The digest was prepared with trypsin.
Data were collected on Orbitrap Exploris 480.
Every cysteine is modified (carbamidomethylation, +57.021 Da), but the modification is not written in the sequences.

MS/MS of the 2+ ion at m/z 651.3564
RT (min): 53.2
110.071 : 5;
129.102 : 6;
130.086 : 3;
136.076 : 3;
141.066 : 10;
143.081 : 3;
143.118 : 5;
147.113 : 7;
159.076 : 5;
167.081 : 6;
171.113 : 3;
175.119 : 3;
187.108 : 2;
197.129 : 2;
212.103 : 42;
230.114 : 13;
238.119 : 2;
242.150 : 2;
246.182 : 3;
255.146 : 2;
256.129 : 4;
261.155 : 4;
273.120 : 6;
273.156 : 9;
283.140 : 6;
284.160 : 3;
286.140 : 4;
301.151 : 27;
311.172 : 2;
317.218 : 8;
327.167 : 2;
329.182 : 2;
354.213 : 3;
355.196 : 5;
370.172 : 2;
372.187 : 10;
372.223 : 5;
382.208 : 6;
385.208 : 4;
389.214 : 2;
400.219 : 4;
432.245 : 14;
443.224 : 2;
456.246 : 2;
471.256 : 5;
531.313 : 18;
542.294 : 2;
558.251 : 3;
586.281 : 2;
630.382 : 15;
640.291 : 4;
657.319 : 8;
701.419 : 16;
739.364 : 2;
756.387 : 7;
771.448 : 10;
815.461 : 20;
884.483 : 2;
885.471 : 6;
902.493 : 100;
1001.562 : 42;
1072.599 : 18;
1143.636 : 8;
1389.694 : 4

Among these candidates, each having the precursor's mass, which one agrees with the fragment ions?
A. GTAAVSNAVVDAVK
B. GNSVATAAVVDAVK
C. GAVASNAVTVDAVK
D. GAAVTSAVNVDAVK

Select A (GTAAVSNAVVDAVK). b and y ions that find a matching peak: 16 for A, 7 for B, 5 for C and 8 for D.

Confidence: very strong
Explained peaks: y9 at 902.49 | b3-H2O at 212.10 | y10 at 1001.56 | b4 at 301.15 | y8 at 815.46 | y11 at 1072.60 | y5 at 531.31 | y7 at 701.42 | y6 at 630.38 | y4 at 432.25 | b3 at 230.11 | AVSN internal at 372.19 | b2-H2O at 141.07 | a4 at 273.16 | y12 at 1143.64 | y3 at 317.22 | y1 at 147.11 | b4-H2O at 283.14 | y9-NH3 at 885.47 | y1-H2O at 129.10 | SNA internal at 273.12 | b5-H2O at 382.21 | b2 at 159.08 | AV-CO internal at 143.12 | a5 at 372.22 | VDA internal at 286.14 | b5 at 400.22 | AVVD internal at 385.21 | y2 at 246.18 | AV internal at 171.11 | AA internal at 143.08 | y1-NH3 at 130.09 | y9-H2O at 884.48 | AAV internal at 242.15 | AAVS internal at 329.18 | VS internal at 187.11